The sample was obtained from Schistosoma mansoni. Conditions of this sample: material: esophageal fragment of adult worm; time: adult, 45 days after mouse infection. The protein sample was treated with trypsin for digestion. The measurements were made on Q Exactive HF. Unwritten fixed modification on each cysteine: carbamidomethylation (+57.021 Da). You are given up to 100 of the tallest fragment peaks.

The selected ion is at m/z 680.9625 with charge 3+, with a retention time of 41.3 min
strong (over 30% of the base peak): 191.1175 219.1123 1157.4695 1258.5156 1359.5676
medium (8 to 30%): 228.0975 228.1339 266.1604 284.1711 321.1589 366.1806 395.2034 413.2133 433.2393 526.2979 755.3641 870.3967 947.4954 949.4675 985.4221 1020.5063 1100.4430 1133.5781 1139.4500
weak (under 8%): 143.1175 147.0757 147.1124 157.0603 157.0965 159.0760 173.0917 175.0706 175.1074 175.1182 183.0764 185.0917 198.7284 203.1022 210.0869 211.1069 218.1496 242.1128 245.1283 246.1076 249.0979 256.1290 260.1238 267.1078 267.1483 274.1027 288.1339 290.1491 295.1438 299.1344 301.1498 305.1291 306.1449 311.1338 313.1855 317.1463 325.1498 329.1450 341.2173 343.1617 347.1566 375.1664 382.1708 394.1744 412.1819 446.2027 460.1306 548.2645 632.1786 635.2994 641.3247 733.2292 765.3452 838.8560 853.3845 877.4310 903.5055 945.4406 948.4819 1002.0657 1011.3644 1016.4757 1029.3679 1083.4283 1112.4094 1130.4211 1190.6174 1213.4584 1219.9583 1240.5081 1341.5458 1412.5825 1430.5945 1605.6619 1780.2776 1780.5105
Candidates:
1. AFFASSATTGDDDNDIEHK | confident, 99%
Mods: none
Cleavages seen: 15 of 18
Organism: Schistosoma mansoni
Neutral mass: 2039.866 Da
Residues whose order the peaks leave open: A1-F2, A4-S6
Marked peaks: 147.0757: int. SS-CO, 147.1124: y1, 157.0603: int. SS-H2O, 159.0760: int. AS, 173.0917: int. AT, 175.0706: int. SS, 175.1074: int. TT-CO, 185.0917: int. TT-H2O, 191.1175: a2, 203.1022: int. TT, 219.1123: b2, 228.0975: int. ASS-H2O, 242.1128: int. SAT-H2O, 246.1076: int. ASS, 249.0979: int. EH-H2O, 260.1238: int. SAT, 266.1604: y2-H2O, 267.1078: int. EH, 267.1483: int. FF-CO, 274.1027: int. TGD, 284.1711: y2, 288.1339: int. FAS-H2O, 295.1438: int. FF, 306.1449: int. FAS, 317.1463: int. ASSA, 343.1617: int. NDI, 347.1566: int. SSAT, 366.1806: b3, 395.2034: y3-H2O, 413.2133: y3, 460.1306: int. DDDN, 526.2979: y4, 641.3247: y5, 755.3641: y6, 870.3967: y7, 985.4221: y8, 1083.4283: y9-NH3, 1100.4430: y9, 1139.4500: y10-H2O, 1157.4695: y10, 1240.5081: y11-H2O, 1258.5156: y11, 1341.5458: y12-H2O, 1359.5676: y12, 1412.5825: y13-H2O, 1430.5945: y13